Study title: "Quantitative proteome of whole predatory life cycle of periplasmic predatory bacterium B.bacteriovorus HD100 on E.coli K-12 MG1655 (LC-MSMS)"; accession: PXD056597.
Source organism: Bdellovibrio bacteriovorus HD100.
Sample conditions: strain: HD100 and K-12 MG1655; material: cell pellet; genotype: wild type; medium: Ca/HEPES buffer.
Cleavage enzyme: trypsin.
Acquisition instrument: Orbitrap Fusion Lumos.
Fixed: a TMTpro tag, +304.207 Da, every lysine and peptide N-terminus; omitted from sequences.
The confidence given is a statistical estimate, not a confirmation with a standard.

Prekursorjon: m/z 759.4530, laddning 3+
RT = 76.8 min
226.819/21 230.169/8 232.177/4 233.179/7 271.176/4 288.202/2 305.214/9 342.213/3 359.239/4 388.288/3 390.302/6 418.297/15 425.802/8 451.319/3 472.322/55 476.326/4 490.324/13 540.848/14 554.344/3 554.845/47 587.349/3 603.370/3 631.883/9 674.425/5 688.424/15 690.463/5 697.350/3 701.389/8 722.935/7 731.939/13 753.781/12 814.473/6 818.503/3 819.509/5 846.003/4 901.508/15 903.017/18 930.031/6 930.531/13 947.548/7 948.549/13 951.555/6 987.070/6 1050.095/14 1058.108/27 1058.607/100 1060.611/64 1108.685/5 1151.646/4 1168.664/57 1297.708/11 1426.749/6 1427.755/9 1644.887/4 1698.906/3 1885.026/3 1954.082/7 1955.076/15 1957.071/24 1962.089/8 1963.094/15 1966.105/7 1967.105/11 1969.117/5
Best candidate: LKEEPGLSINDLALR
Estimated confidence: very high, 99%
Calculated monoisotopic mass: 2275.3397 Da; Matched intensity: 46%; Bond coverage: 13 of 14; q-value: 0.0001
Ions assigned:
| m/z | ion |
|---|---|
| 288.20 | y2 |
| 359.24 | y3 |
| 472.32 | y4 |
| 587.35 | y5 |
| 701.39 | y6 |
| 814.47 | y7 |
| 901.51 | y8 |
| 1168.66 | y11 |
| 1297.71 | y12 |
| 1426.75 | y13 |
| 930.03 | y14++ |
| 418.30 | b1 |
| 425.80 | b2++ |
| 490.32 | b3++ |
| 1108.69 | b4 |
| 554.85 | b4++ |
| 603.37 | b5++ |
| 631.88 | b6++ |
| 688.42 | b7++ |
| 731.94 | b8++ |
| 903.02 | b11++ |
| 271.18 | y2-NH3 |
| 342.21 | y3-NH3 |
| 1151.65 | y11-NH3 |
| 722.94 | b8-H2O++ |
| 390.30 | a1 |
| 753.78 | precursor-NH3+++ |
| 305.21 | whole tag |
| 1427.76 | y13 isotope |